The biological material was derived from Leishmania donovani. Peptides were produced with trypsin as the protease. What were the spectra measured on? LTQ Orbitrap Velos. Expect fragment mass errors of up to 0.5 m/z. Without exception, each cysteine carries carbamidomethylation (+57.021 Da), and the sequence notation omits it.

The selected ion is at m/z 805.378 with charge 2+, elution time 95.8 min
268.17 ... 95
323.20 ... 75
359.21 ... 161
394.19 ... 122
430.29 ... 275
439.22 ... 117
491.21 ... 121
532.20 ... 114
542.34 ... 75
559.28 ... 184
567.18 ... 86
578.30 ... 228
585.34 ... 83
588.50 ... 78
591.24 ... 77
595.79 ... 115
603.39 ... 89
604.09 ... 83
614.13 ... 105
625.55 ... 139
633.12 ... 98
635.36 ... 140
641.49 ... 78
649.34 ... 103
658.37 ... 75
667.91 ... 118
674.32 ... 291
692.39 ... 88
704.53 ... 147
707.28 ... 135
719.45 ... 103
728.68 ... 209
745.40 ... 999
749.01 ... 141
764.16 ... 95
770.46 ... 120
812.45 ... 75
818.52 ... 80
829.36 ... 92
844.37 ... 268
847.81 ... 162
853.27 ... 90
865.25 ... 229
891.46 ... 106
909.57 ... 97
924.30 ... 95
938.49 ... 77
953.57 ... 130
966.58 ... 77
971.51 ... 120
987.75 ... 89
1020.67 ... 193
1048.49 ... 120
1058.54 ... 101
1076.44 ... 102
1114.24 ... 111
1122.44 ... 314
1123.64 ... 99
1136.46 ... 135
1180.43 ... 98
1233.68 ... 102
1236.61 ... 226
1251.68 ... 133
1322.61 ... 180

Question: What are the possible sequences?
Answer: TDASLDYVADEAPSR, probability 0.99

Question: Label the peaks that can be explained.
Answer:
y7 745.40
y10 1122.44
y6 674.32
y4 430.29
y8 844.37
b8 865.25
y5 559.28
y12 1322.61
y3 359.21
b12 1251.68
b11 1180.43
b6 603.39
b6-H2O 585.34
y5-NH3 542.34